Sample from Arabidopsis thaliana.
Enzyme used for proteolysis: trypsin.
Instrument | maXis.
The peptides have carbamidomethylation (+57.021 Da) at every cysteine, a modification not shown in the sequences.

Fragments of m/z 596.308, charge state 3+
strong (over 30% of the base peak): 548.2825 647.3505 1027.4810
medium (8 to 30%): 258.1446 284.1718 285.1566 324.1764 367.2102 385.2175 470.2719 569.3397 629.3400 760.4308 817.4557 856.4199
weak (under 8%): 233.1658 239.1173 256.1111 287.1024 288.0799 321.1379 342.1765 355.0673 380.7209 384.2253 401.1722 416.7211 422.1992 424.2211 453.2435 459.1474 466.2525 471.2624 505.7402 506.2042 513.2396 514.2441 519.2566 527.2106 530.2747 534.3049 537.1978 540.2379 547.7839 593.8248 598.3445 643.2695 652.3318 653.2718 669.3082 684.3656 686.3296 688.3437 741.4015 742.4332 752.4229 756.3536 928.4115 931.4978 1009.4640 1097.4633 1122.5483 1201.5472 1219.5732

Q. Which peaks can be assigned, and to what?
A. 284.1718 = y2 +HK, 385.2175 = y3 +T, 548.2825 = y4 +Y, 647.3505 = y5 +V, 324.1764 = y5^2+, 760.4308 = y6 +I, 380.7209 = y6^2+, 817.4557 = y7 +G, 931.4978 = y8 +N, 466.2525 = y8^2+, 470.2719 = b5, 569.3397 = b6 +V, 684.3656 = b7 +D, 856.4199 = b9 +GD, 1027.4810 = b11 +NG, 514.2441 = b11^2+, 367.2102 = y3-H2O, 530.2747 = y4-H2O, 629.3400 = y5-H2O, 1201.5472 = y11-NH3, 453.2435 = b5-NH3, 1009.4640 = b11-H2O, 1122.5483 = b12-H2O, 285.1566 = internal GQV, 288.0799 = internal DGD, 384.2253 = internal GQVV

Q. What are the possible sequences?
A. GKGQVVDGDNGIVYTHK - near certain

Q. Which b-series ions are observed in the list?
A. b5, b6, b7, b9 and b11.